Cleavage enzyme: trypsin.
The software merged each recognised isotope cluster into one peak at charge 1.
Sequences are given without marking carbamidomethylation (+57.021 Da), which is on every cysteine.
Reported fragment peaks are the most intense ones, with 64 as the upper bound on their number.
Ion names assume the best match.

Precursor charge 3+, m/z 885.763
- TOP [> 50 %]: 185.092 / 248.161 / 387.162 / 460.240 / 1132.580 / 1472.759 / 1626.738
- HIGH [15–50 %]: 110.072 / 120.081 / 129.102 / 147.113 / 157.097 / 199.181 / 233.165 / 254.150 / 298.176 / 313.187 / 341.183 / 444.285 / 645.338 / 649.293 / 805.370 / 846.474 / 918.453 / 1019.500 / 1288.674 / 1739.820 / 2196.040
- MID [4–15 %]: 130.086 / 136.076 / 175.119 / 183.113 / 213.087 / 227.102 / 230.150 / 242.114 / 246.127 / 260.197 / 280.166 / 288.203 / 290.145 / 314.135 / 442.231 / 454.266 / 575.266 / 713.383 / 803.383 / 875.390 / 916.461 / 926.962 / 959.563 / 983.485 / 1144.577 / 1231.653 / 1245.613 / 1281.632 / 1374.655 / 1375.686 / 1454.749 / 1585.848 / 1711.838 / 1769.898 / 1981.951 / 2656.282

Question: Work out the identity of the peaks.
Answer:
| m/z | ion |
|---|---|
| 147.11 | y1 |
| 248.16 | y2 |
| 460.24 | y4 |
| 575.27 | y5 |
| 803.38 | y7 |
| 916.46 | y8 |
| 1144.58 | y10 |
| 1281.63 | y11 |
| 387.16 | b3 |
| 649.29 | b5 |
| 875.39 | b7 |
| 1245.61 | b11 |
| 1374.66 | b12 |
| 1626.74 | b14 |
| 1739.82 | b15 |
| 926.96 | b16 2+ |
| 1981.95 | b17 |
| 2196.04 | b19 |
| 129.10 | y1-H2O |
| 130.09 | y1-NH3 |
| 230.15 | y2-H2O |
| 442.23 | y4-H2O |
| 918.45 | b16-NH3 2+ |
| 1711.84 | a15 |
| 185.09 | DP-CO internal |
| 213.09 | DP internal |
| 227.10 | PE internal |
| 314.14 | PDT internal |
| 110.07 | imm H |
| 136.08 | imm Y |

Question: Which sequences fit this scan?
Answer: RDN[Deamidated]YVPEVSALEHDIIEVDPDTK [almost certain]

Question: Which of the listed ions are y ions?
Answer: y1, y2, y4, y5, y7, y8, y10 and y11.

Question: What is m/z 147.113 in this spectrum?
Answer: m/z 147.113 corresponds to y1, i.e. the last residue (K), charge 1+.

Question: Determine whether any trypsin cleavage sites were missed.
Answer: Cleavage was missed after R1, for a total of 1.